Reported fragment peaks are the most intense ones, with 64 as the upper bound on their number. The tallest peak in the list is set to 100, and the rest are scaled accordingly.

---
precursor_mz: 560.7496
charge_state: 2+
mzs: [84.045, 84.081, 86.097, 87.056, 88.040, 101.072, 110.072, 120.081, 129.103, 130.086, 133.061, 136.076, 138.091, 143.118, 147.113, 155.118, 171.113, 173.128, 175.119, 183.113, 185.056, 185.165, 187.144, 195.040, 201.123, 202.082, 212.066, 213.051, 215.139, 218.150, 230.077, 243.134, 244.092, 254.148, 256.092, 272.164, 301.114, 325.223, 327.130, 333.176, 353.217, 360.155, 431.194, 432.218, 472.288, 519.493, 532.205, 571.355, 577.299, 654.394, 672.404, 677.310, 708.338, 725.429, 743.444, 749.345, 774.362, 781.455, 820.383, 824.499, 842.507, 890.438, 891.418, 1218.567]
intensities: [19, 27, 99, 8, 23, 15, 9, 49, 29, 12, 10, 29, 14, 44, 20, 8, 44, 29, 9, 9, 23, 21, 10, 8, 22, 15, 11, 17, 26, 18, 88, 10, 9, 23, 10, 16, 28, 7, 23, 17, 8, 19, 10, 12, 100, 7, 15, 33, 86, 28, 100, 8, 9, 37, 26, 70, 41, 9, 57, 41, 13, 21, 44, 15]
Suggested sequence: DNAAD[Carbamidomethyl]PFDAK
Match confidence: 90%
Modified residues: carbamidomethylation on D5 | Calculated mass: 1119.4833 Da | Share of listed intensity explained: 40% | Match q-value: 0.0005 | From protein: Ankyrin (Fjoh_4067, A5FCJ6) | Protein positions: 377-386 | Precursor neutral mass: 1119.485 Da | Residues whose order the peaks leave open: D1-N2, P6-F7
Ion assignments:
- 147.113: y1
- 218.150: y2
- 333.176: y3
- 577.299: y5
- 749.345: y6
- 820.383: y7
- 891.418: y8
- 230.077: b2
- 301.114: b3
- 129.103: y1-H2O
- 130.086: y1-NH3
- 201.123: y2-NH3
- 212.066: b2-H2O
- 213.051: b2-NH3
- 88.040: a1
- 202.082: a2
- 360.155: int(PFD)
- 431.194: int(PFDA)
- 532.205: int(D[Carbamidomethyl]PFD)
- 84.081: imm(K-NH3)
- 87.056: imm(N)
- 120.081: imm(F)

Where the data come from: Biological source: Flavobacterium johnsoniae. The sample: strain: CJ1827 (streptomycin-resistant derivative of ATCC 17061); material: cell lysate; medium: Casitone Yeast Extract (CYE); extract: anti-GFP co-immunoprecipitation after DSSO cross-linking. The protease used was trypsin. These spectra were measured on Q Exactive Plus. Where isotope peaks gave a fragment's charge, it was converted to its singly charged m/z.